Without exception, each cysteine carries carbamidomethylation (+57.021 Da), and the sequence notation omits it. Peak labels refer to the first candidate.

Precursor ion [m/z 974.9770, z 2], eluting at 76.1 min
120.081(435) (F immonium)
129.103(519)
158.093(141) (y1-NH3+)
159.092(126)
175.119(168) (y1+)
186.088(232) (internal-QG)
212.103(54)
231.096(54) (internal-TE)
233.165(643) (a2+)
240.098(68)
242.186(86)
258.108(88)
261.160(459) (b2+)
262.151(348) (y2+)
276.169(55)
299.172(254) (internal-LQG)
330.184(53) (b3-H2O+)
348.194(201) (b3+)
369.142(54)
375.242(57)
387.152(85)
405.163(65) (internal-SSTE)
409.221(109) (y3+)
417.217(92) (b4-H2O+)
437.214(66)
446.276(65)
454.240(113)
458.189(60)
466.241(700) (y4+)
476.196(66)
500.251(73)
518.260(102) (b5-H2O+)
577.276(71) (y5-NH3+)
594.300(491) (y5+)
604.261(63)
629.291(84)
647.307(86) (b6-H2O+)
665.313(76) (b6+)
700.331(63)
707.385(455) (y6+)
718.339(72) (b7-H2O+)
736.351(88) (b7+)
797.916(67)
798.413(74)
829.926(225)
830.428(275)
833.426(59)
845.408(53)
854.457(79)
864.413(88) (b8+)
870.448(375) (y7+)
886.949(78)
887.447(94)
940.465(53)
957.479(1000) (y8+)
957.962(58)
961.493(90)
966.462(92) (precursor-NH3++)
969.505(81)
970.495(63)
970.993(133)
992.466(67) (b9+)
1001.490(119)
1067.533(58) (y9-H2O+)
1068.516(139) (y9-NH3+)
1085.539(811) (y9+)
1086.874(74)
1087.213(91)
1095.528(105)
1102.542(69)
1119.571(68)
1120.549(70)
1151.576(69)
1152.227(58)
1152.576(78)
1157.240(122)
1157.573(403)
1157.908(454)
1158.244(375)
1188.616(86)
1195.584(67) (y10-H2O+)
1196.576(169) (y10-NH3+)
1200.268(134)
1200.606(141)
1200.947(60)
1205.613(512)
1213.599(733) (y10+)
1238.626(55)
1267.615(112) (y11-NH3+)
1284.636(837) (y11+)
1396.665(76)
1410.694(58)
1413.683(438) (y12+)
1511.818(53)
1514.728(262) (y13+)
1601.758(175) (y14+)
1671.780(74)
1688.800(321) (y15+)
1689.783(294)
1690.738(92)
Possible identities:
  FLSSTEAQQSYLQGFSR	99%
Precursor mass error: +3.5 ppm; Share of listed intensity explained: 61%; Termini: one end was not made by the enzyme; Residues the ladder does not order: F1-L2

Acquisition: Digest: trypsin. The measurements used Orbitrap Exploris 480 as the mass spectrometer and HCD for fragmentation.